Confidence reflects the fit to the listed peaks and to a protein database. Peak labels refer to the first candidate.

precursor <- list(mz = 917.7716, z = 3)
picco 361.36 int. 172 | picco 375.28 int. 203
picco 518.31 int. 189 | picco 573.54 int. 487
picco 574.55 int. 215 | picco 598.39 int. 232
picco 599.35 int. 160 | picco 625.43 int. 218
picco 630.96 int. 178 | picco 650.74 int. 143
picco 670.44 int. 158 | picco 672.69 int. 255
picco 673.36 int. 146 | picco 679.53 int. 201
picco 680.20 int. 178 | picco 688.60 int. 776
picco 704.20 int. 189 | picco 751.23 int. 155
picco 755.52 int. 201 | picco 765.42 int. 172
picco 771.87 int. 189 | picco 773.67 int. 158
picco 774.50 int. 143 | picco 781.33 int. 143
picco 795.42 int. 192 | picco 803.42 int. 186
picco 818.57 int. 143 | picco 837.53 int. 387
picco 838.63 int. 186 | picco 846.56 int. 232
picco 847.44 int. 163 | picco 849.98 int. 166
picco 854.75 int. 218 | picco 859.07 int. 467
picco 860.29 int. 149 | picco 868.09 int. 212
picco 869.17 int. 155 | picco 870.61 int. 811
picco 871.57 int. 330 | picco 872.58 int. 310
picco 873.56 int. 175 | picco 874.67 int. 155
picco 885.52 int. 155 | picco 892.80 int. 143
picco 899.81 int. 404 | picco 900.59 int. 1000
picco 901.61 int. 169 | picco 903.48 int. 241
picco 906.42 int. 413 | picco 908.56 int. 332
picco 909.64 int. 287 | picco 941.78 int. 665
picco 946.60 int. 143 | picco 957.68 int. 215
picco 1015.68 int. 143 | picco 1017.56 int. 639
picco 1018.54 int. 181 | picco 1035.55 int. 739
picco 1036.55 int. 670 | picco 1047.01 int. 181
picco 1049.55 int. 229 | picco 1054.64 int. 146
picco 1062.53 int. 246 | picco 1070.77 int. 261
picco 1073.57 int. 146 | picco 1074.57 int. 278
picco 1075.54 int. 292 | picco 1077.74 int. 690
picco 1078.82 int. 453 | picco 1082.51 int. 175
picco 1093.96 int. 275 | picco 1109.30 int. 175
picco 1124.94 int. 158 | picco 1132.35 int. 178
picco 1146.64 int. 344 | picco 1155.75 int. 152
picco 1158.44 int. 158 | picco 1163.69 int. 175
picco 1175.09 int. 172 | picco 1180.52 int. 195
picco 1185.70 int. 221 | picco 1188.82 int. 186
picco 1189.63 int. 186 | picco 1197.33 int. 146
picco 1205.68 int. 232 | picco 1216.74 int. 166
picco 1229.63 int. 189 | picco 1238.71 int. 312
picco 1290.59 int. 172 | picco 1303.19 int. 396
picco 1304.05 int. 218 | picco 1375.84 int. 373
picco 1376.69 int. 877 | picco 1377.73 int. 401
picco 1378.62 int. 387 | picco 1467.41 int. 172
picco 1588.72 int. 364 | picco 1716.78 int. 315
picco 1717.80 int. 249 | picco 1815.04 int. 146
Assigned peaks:
375.28 y3
625.43 y5
837.53 y7
1035.55 y9
518.31 y9(2+)
1163.69 y10
1375.84 y12
688.60 y12(2+)
868.09 y16(2+)
941.78 y17(2+)
755.52 b7
870.61 b8
1017.56 b9
1074.57 b10
1205.68 b11
1376.69 b13
1588.72 b15
1716.78 b16
859.07 b16(2+)
1238.71 b23(2+)
1303.19 b24(2+)
1146.64 y10-17
849.98 b16-18(2+)
1229.63 b23-18(2+)
838.63 y7 iso1
871.57 b8 iso1
1377.73 b13 iso1
1717.80 b16 iso1
Assignment: ARGEDIIDFGMGNPDQPTPDHIVEK (0.99)
Mods: none | Calculated monoisotopic mass: 2750.2970 Da | Explained intensity: 39% | Backbone bonds with an ion: 13 of 24 | Observed mass: 2750.293 Da | Residues whose order the peaks leave open: A1-I7, G12-N13, P14-D15, P17-T18, P19-D20, H21-I22

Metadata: Species listed for the study: Bathymodiolus thermophilus and Bathymodiolus azoricus. The peptides come from proteins digested with trypsin. Fragments were measured at unit resolution, so match them within 0.5 m/z.